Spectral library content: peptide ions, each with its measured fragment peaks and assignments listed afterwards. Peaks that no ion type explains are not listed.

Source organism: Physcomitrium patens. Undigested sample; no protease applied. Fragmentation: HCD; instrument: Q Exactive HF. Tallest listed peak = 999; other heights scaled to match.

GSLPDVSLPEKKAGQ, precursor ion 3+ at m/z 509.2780
147.076 | 40 y1
187.108 | 36 int VS
213.087 | 148 int PD
240.134 | 216 b3-H2O
312.156 | 118 int PDV
355.198 | 35 b4
379.214 | 104 y7 2+
399.188 | 87 int PDVS
403.230 | 40 y4
423.567 | 679 y12 3+
479.272 | 43 y9 2+
512.272 | 63 int PDVSL
528.806 | 143 y10 2+
531.325 | 50 y5
554.331 | 33 int PEKKA
586.320 | 176 y11 2+
626.336 | 44 y12-NH3 2+
634.846 | 999 y12 2+
691.388 | 54 y13 2+
740.394 | 36 y7-NH3
757.421 | 496 y7
870.504 | 49 y8
957.536 | 108 y9
Match probability: 99%

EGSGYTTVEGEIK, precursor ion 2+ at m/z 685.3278
129.102 | 174 y1-H2O
136.075 | 250 immonium Y
147.113 | 90 y1
260.197 | 125 y2
313.114 | 211 b4-H2O
446.261 | 199 y4
476.178 | 126 b5-H2O
575.305 | 227 y5
577.226 | 111 b6-H2O
674.373 | 211 y6
775.420 | 517 y7
876.467 | 999 y8
1039.530 | 191 y9
1096.552 | 211 y10
1183.587 | 80 y11
Match probability: 99%